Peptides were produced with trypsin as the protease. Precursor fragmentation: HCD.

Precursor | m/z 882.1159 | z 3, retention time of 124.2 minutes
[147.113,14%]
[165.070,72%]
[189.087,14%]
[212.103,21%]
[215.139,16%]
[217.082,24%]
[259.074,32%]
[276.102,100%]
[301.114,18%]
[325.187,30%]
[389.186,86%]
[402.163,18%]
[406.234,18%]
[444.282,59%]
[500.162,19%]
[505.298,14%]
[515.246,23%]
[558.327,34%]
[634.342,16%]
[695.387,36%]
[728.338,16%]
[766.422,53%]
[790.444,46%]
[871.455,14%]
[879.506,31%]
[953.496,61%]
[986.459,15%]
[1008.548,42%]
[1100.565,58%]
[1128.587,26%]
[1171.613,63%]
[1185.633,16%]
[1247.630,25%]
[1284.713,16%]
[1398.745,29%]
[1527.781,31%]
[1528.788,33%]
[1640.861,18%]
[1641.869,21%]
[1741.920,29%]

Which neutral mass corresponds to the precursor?
From (m/z − 1.00728) × 3 we get 2643.326 Da.

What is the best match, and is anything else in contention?
M[+15.9949]QITGENITLENLYEIAHNPSIK
Confidence: near certain, 99%
Lower-ranked matches: none close

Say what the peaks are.
276.10,b2
389.19,b3
1171.61,y10
444.28,y4
766.42,y7
1008.55,y9
695.39,y6
558.33,y5
1528.79,y13 isotope
259.07,b2-NH3
879.51,y8
1527.78,y13
325.19,b3-CH4SO
1741.92,y15
1398.75,y12
1128.59,y20^2+
212.10,b2-CH4SO
1641.87,y14 isotope
402.16,internal TGEN
301.11,internal GEN
1640.86,y14
215.14,internal IT
1284.71,y11
634.34,y11-NH3^2+
986.46,b9-H2O
147.11,y1
871.46,y15^2+
Probably mixed in: SEEGNFFYGVEVASTK (2+), giving b2 217.08, y5 505.30, y9 953.50, y10 1100.57, y11 1247.63